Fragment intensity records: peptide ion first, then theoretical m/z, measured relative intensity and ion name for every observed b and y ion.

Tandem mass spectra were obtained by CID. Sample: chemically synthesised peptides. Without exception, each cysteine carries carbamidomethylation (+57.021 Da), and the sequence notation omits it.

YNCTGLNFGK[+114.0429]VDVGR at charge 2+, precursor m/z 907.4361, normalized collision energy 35
{278.1135, 4%} [b_2]
{331.2088, 45%} [y_3]
{438.1442, 10%} [b_3]
{446.2358, 51%} [y_4]
{539.1918, 3%} [b_4]
{545.3042, 47%} [y_5]
{553.2911, 1%} [y_9^2+]
{596.2133, 3%} [b_5]
{638.3439, 3%} [y_11^2+]
{688.8677, 2%} [y_12^2+]
{709.2974, 8%} [b_6]
{742.3354, 2%} [b_12^2+]
{768.8830, 38%} [y_13^2+]
{787.4421, 20%} [y_6]
{823.3403, 13%} [b_7]
{825.9045, 8%} [y_14^2+]
{844.4636, 100%} [y_7]
{970.4088, 11%} [b_8]
{991.5320, 57%} [y_8]
{1027.4302, 2%} [b_9]
{1105.5748, 78%} [y_9]
{1218.6589, 15%} [y_10]
{1269.5681, 22%} [b_10]
{1275.6804, 45%} [y_11]
{1368.6365, 23%} [b_11]
{1376.7280, 23%} [y_12]
{1483.6635, 21%} [b_12]
{1536.7588, 3%} [y_13]
{1582.7318, 19%} [b_13]
{1639.7533, 3%} [b_14]

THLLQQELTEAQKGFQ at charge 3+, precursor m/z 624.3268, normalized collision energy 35
{239.1139, 1%} [b_2]
{294.1448, 2%} [y_2]
{351.1663, 2%} [y_3]
{352.1979, 2%} [b_3]
{404.2034, 1%} [y_7^2+]
{425.7245, 5%} [b_7^2+]
{454.7273, 6%} [y_8^2+]
{465.2820, 2%} [b_4]
{479.2613, 6%} [y_4]
{482.2665, 9%} [b_8^2+]
{511.2693, 3%} [y_9^2+]
{532.7904, 11%} [b_9^2+]
{575.7906, 4%} [y_10^2+]
{593.3406, 4%} [b_5]
{597.3117, 16%} [b_10^2+]
{607.3198, 16%} [y_5]
{632.8303, 2%} [b_11^2+]
{639.8199, 1%} [y_11^2+]
{678.3569, 17%} [y_6]
{696.8595, 9%} [b_12^2+]
{721.3992, 2%} [b_6]
{760.9070, 14%} [b_13^2+]
{789.4177, 19%} [b_14^2+]
{807.3995, 13%} [y_7]
{850.4418, 8%} [b_7]
{862.9520, 100%} [b_15^2+]
{908.4472, 9%} [y_8]
{963.5258, 6%} [b_8]
{1064.5735, 2%} [b_9]

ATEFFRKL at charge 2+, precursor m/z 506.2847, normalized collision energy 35
{173.0921, 14%} [b_2]
{260.1969, 8%} [y_2]
{302.1347, 8%} [b_3]
{355.7210, 18%} [y_5^2+]
{376.6899, 3%} [b_6^2+]
{416.2980, 19%} [y_3]
{420.2423, 66%} [y_6^2+]
{440.7374, 33%} [b_7^2+]
{470.7662, 82%} [y_7^2+]
{563.3664, 59%} [y_4]
{596.2715, 1%} [b_5]
{710.4348, 100%} [y_5]
{752.3726, 16%} [b_6]
{839.4774, 59%} [y_6]
{880.4676, 11%} [b_7]

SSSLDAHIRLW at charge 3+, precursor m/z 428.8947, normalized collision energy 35
{175.0713, 12%} [b_2]
{398.2348, 29%} [y_6^2+]
{455.7483, 3%} [y_7^2+]
{490.2144, 3%} [b_5]
{512.2903, 7%} [y_8^2+]
{540.7935, 1%} [b_10^2+]
{555.8063, 100%} [y_9^2+]
{561.2515, 3%} [b_6]
{599.3224, 8%} [y_10^2+]

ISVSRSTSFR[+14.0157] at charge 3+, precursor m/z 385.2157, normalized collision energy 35
{168.6051, 1%} [y_2^2+]
{201.1234, 13%} [b_2]
{300.1918, 4%} [b_3]
{366.2060, 2%} [b_7^2+]
{423.2350, 2%} [y_3]
{427.7276, 14%} [y_7^2+]
{477.2618, 100%} [y_8^2+]
{483.2562, 4%} [b_9^2+]
{520.7778, 94%} [y_9^2+]

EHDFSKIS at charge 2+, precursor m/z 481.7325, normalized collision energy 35
{219.1339, 35%} [y_2]
{267.1088, 43%} [b_2]
{347.2289, 18%} [y_3]
{348.6818, 2%} [y_6^2+]
{372.6692, 5%} [b_6^2+]
{382.1357, 18%} [b_3]
{417.2112, 43%} [y_7^2+]
{429.2112, 98%} [b_7^2+]
{434.2609, 38%} [y_4]
{529.2042, 8%} [b_4]
{581.3293, 40%} [y_5]
{616.2361, 10%} [b_5]
{696.3563, 100%} [y_6]
{744.3311, 50%} [b_6]
{857.4152, 5%} [b_7]

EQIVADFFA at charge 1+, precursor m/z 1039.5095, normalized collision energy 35
{371.1925, 2%} [b_3]
{470.2609, 3%} [b_4]
{541.2980, 4%} [b_5]
{570.2559, 2%} [y_5]
{656.3250, 9%} [b_6]
{669.3243, 6%} [y_6]
{782.4083, 7%} [y_7]
{803.3934, 70%} [b_7]
{910.4669, 5%} [y_8]
{950.4618, 100%} [b_8]

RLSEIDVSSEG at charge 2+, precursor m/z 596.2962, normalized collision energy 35
{205.0819, 10%} [y_2]
{292.1139, 10%} [y_3]
{379.1460, 47%} [y_4]
{407.2269, 8%} [b_7^2+]
{450.7429, 19%} [b_8^2+]
{478.2144, 10%} [y_5]
{486.2671, 24%} [b_4]
{494.2589, 3%} [b_9^2+]
{558.7802, 64%} [b_10^2+]
{706.3254, 3%} [y_7]
{714.3781, 12%} [b_6]
{813.4465, 100%} [b_7]
{900.4785, 34%} [b_8]
{987.5106, 27%} [b_9]